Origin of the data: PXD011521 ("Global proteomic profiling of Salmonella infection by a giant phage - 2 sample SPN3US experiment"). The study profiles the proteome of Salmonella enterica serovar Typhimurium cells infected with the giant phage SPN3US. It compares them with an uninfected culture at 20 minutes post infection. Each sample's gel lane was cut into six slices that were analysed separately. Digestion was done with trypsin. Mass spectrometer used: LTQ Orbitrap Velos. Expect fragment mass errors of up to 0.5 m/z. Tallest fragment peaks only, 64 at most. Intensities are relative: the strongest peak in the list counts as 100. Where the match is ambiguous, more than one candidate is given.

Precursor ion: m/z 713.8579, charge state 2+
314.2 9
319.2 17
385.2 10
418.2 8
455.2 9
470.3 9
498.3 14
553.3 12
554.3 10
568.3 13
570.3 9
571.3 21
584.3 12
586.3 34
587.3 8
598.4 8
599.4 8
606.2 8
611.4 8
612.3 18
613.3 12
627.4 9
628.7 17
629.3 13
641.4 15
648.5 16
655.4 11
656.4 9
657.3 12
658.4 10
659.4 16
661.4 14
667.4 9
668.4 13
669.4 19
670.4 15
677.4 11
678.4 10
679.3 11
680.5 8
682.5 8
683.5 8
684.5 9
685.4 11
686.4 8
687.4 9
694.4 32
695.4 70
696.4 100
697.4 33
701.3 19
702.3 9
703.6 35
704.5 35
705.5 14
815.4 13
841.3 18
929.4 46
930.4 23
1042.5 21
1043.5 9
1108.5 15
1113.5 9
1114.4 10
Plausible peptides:
#1 VAE[Methyl]AINNDPAVGDK | 85%
Modifications: methylation on E3
Calculated monoisotopic mass: 1425.7100 Da
Precursor error: -6.1 ppm
Matched intensity: 35%
Measured neutral mass: 1425.701 Da
Residues whose order the peaks leave open: V1-E3, P9-A10, G12-K14
Annotation:
314.2 9 b3
319.2 17 y3
385.2 10 b4
418.2 8 y4
455.2 9 unassigned
470.3 9 a5
498.3 14 b5
553.3 12 unassigned
554.3 10 unassigned
568.3 13 y6-H2O
570.3 9 unassigned
571.3 21 unassigned
584.3 12 a6
586.3 34 y6
587.3 8 y6 isotope
598.4 8 unassigned
599.4 8 unassigned
606.2 8 unassigned
611.4 8 unassigned
612.3 18 b6
613.3 12 unassigned
627.4 9 unassigned
628.7 17 unassigned
629.3 13 unassigned
641.4 15 unassigned
648.5 16 unassigned
655.4 11 unassigned
656.4 9 unassigned
657.3 12 unassigned
658.4 10 unassigned
659.4 16 unassigned
661.4 14 unassigned
667.4 9 unassigned
668.4 13 unassigned
669.4 19 unassigned
670.4 15 unassigned
677.4 11 unassigned
678.4 10 unassigned
679.3 11 unassigned
680.5 8 unassigned
682.5 8 unassigned
683.5 8 unassigned
684.5 9 unassigned
685.4 11 unassigned
686.4 8 unassigned
687.4 9 unassigned
694.4 32 unassigned
695.4 70 unassigned
696.4 100 unassigned
697.4 33 unassigned
701.3 19 y7
702.3 9 y7 isotope
703.6 35 unassigned
704.5 35 parent-H2O 2+
705.5 14 unassigned
815.4 13 y8
841.3 18 b8
929.4 46 y9
930.4 23 y9 isotope
1042.5 21 y10
1043.5 9 y10 isotope
1108.5 15 b11
1113.5 9 y11
1114.4 10 unassigned